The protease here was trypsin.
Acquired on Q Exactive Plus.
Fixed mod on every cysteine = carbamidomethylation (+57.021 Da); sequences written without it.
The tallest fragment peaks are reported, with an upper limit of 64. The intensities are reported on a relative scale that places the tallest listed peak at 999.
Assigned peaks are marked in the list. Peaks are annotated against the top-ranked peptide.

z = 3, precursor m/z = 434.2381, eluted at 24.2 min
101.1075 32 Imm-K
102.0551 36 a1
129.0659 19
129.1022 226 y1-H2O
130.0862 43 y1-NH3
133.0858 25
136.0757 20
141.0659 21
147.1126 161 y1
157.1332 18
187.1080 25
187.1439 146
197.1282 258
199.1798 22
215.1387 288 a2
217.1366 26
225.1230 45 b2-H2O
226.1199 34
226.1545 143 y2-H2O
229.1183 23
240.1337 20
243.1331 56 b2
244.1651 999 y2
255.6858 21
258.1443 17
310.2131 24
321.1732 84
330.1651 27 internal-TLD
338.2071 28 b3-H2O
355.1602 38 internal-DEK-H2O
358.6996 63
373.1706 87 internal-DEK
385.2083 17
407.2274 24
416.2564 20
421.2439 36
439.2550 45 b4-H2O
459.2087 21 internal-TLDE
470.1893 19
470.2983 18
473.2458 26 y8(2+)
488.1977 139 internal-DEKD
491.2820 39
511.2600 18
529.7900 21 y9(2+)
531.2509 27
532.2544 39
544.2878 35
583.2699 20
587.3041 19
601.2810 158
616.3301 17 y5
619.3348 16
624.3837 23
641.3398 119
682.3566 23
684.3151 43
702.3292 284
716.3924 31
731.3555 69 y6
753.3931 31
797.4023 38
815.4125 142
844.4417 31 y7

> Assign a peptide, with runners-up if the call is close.
ELLTLDEKDPK
How sure: confident, 99%
Other candidates: -

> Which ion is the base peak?
The ion y2 accounts for m/z 244.1651: the last 2 residues (PK), charge 1+.